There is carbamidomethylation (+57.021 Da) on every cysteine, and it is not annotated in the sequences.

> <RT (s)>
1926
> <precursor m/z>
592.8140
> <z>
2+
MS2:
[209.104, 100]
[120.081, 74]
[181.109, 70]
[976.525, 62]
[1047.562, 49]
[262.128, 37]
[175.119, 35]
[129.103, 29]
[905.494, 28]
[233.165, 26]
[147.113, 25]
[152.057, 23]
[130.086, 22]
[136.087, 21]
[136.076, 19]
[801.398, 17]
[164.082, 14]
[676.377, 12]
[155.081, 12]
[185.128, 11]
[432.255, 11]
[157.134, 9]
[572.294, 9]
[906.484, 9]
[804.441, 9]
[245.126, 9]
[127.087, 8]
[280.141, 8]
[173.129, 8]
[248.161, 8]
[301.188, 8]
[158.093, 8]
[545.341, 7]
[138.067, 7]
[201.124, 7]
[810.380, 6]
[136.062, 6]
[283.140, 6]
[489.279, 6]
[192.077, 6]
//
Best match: HAATQMLGISR (high)
Mods: none
Theoretical neutral mass: 1183.6132 Da
Bonds covered: 8 of 10
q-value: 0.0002
From protein: Probable aminohydrolase (PMI3674, B4EXM4)
Organism: Proteus mirabilis
Observed mass: 1183.613 Da
Order taken from the database: G8-S10
Fragment assignments: y1-NH3 at 158.093; internal IS-CO at 173.129; y1 at 175.119; a2 at 181.109; internal IS at 201.124; b2 at 209.104; y2-NH3 at 245.126; b3-H2O at 262.128; b3 at 280.141; y4 at 432.255; y5 at 545.341; y6 at 676.377; y7 at 804.441; y8 at 905.494; y9 at 976.525; y10 at 1047.562

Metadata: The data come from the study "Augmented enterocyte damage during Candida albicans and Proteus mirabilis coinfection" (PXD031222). Organisms in this study: Candida albicans and Proteus mirabilis HI4320. Sample details: strain: HI4320; medium: KBM cell culture medium; treatment: none (unconditioned medium); time: 5 h. Digestion protease: trypsin. Mass spectrometer used: Q Exactive HF.